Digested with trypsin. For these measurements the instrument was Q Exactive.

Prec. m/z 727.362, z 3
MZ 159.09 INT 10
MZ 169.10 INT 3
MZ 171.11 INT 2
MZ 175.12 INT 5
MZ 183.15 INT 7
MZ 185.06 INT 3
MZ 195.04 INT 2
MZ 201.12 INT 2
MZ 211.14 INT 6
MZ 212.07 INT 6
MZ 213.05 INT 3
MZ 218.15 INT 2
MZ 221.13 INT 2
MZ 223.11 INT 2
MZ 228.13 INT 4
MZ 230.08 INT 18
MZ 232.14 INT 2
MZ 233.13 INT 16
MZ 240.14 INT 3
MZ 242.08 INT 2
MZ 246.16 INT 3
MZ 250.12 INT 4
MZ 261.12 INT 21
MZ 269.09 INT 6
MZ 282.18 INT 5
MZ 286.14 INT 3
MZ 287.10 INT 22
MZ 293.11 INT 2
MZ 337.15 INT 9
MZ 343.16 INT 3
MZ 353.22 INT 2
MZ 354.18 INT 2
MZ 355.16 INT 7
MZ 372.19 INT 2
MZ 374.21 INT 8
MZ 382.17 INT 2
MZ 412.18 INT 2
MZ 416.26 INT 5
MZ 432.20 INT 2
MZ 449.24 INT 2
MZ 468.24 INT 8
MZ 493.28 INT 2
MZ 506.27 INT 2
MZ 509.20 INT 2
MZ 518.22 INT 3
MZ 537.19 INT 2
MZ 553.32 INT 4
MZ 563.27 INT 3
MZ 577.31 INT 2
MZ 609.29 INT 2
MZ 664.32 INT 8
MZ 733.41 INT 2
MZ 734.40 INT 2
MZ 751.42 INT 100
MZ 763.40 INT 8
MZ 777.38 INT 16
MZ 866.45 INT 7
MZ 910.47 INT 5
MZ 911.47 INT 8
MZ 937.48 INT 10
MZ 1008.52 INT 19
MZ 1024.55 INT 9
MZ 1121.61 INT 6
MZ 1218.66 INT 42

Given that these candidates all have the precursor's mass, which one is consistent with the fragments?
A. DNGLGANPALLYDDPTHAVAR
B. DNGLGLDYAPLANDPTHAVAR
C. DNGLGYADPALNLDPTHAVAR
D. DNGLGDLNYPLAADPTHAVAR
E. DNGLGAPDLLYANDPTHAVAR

Which one? D, DNGLGDLNYPLAADPTHAVAR. Looking at matched b and y ions, we get 8 for A, 8 for B, 8 for C, 12 for D and 8 for E.

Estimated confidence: 99%
Fragment matches:
- 175.12: y(1)
- 183.15: int. PL-CO
- 211.14: int. PL
- 212.07: b(2)-H2O
- 213.05: b(2)-NH3
- 228.13: int. LN
- 230.08: b(2)
- 233.13: int. YP-CO
- 246.16: y(2)
- 261.12: int. YP
- 269.09: b(3)-H2O
- 282.18: int. PLA
- 286.14: int. LGD
- 287.10: b(3)
- 343.16: int. DLN
- 353.22: int. PLAA
- 355.16: int. AADP
- 374.21: int. YPL
- 382.17: b(4)-H2O
- 416.26: y(4)
- 468.24: int. PLAAD
- 506.27: int. PTHAV
- 553.32: y(5)
- 577.31: int. PTHAVA
- 733.41: y(7)-H2O
- 734.40: y(7)-NH3
- 751.42: y(7)
- 866.45: y(8)
- 937.48: y(9)
- 1008.52: y(10)
- 1121.61: y(11)
- 1218.66: y(12)
Probable co-eluting peptide: GIPYLFVTNNSTK [z=2] - b(2) 171.11, y(4) 449.24, y(6) 664.32, y(7) 763.40, y(8) 910.47